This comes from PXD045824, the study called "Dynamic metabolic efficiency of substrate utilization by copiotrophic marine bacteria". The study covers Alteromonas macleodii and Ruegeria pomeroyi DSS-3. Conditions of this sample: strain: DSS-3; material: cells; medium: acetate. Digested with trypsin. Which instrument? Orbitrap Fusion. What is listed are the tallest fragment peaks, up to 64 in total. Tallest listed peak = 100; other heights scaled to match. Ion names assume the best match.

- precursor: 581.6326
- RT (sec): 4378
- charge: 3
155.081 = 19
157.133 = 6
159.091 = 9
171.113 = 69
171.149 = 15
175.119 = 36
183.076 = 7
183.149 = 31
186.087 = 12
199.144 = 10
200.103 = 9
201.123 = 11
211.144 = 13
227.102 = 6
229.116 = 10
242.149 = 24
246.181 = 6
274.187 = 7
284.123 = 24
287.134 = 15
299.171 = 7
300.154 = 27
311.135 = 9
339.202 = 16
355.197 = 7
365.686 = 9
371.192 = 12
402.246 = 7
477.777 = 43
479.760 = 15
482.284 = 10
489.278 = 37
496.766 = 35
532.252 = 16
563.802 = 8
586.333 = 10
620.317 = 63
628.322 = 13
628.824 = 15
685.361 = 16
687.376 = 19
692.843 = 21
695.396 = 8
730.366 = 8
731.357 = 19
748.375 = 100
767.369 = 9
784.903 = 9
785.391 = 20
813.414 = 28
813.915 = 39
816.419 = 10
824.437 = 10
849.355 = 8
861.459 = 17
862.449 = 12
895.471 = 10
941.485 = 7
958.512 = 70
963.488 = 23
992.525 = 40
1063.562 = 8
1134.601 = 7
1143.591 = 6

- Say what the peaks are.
  171.11: b2, 175.12: y1, 183.15: int(PL-CO), 186.09: int(GQ), 200.10: int(AQ), 211.14: int(PL), 242.15: int(LQ), 274.19: y2, 287.13: int(QTG), 300.15: b3, 339.20: int(QPL), 365.69: y6-H2O++, 371.19: b4, 402.25: y3, 479.76: y8++, 489.28: y4, 620.32: y5, 730.37: y6-H2O, 748.38: y6, 767.37: b8-H2O, 861.46: y7, 941.49: y8-NH3, 958.51: y8, 1143.59: y10

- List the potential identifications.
  GIEAQTGQPLQMSQVR
Match probability: 99%
Probably mixed in: GPEVDIAAPAENVHVAR/3 at m/z 582.30, with 155.08: b2, 284.12: b3, 482.28: y4, 695.40: y6, 824.44: y7, 895.47: y8, 992.53: y9, 1063.56: y10, 1134.60: y11